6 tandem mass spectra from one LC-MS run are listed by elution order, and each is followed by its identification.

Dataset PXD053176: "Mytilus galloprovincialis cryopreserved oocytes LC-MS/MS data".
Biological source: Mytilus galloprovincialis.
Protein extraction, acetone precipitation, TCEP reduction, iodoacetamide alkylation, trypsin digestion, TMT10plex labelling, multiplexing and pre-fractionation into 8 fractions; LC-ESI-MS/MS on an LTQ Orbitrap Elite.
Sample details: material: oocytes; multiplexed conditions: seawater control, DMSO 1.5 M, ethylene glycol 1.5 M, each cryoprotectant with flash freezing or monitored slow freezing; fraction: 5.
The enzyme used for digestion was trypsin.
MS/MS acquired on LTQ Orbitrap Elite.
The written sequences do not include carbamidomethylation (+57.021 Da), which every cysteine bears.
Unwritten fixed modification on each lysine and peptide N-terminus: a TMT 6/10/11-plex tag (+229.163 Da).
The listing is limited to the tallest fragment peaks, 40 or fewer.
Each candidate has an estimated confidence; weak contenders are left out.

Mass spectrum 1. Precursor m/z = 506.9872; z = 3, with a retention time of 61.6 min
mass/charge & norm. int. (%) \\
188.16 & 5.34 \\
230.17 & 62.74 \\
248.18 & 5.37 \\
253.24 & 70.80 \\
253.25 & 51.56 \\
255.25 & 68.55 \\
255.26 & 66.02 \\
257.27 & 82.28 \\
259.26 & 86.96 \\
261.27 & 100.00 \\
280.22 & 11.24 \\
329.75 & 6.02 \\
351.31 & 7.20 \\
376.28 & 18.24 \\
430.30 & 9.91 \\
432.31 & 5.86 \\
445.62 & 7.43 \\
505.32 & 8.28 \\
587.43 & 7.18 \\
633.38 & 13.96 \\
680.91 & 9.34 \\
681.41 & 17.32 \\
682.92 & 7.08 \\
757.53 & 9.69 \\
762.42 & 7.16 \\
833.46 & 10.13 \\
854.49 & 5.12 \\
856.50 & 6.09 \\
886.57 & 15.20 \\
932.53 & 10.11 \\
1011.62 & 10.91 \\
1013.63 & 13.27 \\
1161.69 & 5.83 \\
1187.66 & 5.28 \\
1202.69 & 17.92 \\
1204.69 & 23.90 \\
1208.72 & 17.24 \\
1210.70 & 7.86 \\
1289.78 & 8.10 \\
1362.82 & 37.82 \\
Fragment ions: 376.28: y1 +K, 505.32: y2 +E, 633.38: y3 +Q, 762.42: y4 +E, 833.46: y5 +A, 932.53: y6 +V, 587.43: b1 +K, 757.53: b3 +VA, 886.57: b4 +E, 230.17: tag ion
Leading candidate: KVAEQEK [90%]
Intensity explained: 17%
Backbone bonds with an ion: 6 of 6
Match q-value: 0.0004

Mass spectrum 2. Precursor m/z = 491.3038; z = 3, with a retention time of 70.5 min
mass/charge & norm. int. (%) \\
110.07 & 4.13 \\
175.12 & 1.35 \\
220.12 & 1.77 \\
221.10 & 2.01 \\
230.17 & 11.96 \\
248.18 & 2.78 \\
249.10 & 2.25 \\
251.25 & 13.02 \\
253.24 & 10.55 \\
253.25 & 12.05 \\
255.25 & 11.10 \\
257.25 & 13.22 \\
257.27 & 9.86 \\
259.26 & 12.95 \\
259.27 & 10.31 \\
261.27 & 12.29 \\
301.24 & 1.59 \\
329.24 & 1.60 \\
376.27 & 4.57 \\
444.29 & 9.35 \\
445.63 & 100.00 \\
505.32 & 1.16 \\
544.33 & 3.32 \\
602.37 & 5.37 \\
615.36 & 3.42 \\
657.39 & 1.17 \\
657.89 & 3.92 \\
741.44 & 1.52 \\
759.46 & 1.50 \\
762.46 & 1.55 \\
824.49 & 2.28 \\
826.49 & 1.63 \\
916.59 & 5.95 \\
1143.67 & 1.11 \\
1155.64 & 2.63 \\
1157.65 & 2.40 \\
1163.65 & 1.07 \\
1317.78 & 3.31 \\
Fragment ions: 376.27: y1 +K, 505.32: y2 +E, 602.37: y3 +P, 1143.67: y8, 329.24: b1 +V, 544.33: b3 +TN, 615.36: b4 +A, 741.44: y4-NH3, 301.24: a1, 230.17: tag ion
Leading candidate: VTNAVRPEK [90%]
Intensity explained: 12%
Backbone bonds with an ion: 6 of 8
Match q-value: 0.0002

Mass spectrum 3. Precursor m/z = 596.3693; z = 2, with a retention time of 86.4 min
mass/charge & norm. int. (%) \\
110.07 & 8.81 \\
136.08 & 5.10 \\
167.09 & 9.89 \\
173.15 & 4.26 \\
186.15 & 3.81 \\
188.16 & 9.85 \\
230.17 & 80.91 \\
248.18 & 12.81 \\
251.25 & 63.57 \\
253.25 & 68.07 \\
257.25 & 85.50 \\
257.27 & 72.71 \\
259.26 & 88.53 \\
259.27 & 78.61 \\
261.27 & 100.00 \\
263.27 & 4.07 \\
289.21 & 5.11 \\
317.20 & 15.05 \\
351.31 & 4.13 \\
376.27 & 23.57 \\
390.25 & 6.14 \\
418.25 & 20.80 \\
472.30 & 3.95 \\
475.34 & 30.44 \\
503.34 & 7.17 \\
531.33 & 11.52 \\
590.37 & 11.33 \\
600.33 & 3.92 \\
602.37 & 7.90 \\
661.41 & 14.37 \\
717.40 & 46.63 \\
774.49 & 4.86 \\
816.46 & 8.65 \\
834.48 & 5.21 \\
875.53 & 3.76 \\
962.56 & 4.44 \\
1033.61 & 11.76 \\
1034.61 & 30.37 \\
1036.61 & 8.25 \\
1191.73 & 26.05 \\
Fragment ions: 376.27: y1 +K, 475.34: y2 +V, 590.37: y3 +D, 661.41: y4 +A, 774.49: y5 +I, 875.53: y6 +T, 317.20: b1 +S, 418.25: b2 +T, 531.33: b3 +I, 602.37: b4 +A, 717.40: b5 +D, 816.46: b6 +V, 289.21: a1, 390.25: a2, 503.34: a3, 1191.73: precursor, 230.17: tag ion
Leading candidate: STIADVK [99%]
Intensity explained: 32%
Backbone bonds with an ion: 6 of 6
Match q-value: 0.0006

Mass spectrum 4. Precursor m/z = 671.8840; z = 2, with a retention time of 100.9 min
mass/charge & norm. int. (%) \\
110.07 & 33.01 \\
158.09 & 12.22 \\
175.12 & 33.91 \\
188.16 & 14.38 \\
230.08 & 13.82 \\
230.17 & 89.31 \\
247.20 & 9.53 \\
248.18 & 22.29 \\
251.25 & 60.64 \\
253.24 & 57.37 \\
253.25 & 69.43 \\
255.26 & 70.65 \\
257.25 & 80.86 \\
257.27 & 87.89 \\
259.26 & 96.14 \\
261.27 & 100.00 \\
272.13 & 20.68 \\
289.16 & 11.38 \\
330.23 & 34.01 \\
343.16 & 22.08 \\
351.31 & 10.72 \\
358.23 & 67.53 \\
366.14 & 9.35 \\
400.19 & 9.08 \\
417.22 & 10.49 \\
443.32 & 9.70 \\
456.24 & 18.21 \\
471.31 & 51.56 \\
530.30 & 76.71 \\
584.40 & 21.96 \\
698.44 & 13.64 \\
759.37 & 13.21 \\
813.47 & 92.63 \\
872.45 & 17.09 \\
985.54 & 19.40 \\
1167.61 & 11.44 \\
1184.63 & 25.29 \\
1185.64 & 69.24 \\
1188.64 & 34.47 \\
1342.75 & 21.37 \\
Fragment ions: 175.12: y1 +R, 289.16: y2 +N, 417.22: y3 +Q, 530.30: y4 +I, 759.37: y6 +ND, 872.45: y7 +L, 985.54: y8 +L, 358.23: b1 +Q, 471.31: b2 +L, 584.40: b3 +L, 698.44: b4 +N, 813.47: b5 +D, 158.09: y1-NH3, 272.13: y2-NH3, 400.19: y3-NH3, 330.23: a1, 443.32: a2, 343.16: int(LND), 456.24: int(LLND), 230.17: tag ion
Leading candidate: QLLNDIQNR [99%]
Intensity explained: 42%
Backbone bonds with an ion: 8 of 8
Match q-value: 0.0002

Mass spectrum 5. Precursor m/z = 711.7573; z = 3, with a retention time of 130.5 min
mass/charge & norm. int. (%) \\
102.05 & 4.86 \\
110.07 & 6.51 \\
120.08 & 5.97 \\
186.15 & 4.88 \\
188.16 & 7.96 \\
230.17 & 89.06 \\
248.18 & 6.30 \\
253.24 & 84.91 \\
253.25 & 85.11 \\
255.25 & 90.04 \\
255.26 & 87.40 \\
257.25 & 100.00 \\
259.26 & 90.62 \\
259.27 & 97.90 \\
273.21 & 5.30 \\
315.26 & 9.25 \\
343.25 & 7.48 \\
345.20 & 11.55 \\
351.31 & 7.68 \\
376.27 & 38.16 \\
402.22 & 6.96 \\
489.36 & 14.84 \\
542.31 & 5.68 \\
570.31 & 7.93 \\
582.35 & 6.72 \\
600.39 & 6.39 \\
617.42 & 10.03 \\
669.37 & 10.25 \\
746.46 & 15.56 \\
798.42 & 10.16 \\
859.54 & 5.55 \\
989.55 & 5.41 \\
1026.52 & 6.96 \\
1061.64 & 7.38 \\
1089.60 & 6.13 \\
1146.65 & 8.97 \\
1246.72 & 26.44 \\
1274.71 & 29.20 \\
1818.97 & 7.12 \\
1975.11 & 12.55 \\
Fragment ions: 376.27: y1 +K, 489.36: y2 +L, 617.42: y3 +Q, 746.46: y4 +E, 859.54: y5 +I, 343.25: b1 +L, 1146.65: b6, 1274.71: b7 +Q, 600.39: y3-NH3, 315.26: a1, 1246.72: a7, 102.05: imm(E), 230.17: tag ion
Leading candidate: LKEMEGQIEQLK [90%]
Intensity explained: 25%
Backbone bonds with an ion: 7 of 11
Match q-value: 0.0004

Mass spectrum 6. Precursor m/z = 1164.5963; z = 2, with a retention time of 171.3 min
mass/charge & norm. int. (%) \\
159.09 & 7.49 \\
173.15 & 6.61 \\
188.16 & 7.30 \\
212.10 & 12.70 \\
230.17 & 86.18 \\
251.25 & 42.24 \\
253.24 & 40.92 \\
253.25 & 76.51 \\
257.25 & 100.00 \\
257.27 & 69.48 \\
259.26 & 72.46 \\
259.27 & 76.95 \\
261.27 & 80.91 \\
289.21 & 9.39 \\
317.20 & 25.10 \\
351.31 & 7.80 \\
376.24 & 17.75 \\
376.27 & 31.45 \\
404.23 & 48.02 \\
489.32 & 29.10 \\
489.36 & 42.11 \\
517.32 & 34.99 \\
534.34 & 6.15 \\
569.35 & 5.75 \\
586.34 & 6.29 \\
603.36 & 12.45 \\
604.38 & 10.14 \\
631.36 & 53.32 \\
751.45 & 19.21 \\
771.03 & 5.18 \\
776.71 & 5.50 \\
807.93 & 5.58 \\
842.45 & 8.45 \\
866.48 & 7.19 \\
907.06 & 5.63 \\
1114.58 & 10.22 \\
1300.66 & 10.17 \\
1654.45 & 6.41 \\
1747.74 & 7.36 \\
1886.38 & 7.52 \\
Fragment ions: 376.27: y1 +K, 489.36: y2 +L, 604.38: y3 +D, 751.45: y4 +F, 866.48: y5 +D, 1114.58: y7 +TF, 1300.66: y9 +GE, 317.20: b1 +S, 404.23: b2 +S, 517.32: b3 +L, 631.36: b4 +N, 842.45: b6 +PN, 289.21: a1, 376.24: a2, 489.32: a3, 603.36: a4, 159.09: imm(W), 230.17: tag ion
Leading candidate: SSLNPNWGETFDFDLK [99%]
Intensity explained: 41%
Backbone bonds with an ion: 12 of 15
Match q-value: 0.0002